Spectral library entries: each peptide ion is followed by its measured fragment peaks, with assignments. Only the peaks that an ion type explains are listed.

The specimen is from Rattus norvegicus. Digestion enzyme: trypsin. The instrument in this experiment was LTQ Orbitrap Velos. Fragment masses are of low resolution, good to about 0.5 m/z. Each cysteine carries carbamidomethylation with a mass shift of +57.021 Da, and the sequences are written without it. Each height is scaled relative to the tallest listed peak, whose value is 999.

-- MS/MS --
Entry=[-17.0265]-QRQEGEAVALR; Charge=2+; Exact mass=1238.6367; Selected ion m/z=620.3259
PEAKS
1065.48/117 "b10"
972.55/293 "y9"
881.54/183 "b8"
715.61/256 "y7"
610.97/999 "prec-H2O^2+"
529.56/117 "y5"
525.30/172 "b4"
268.17/120 "b2"
Reliability: 0.99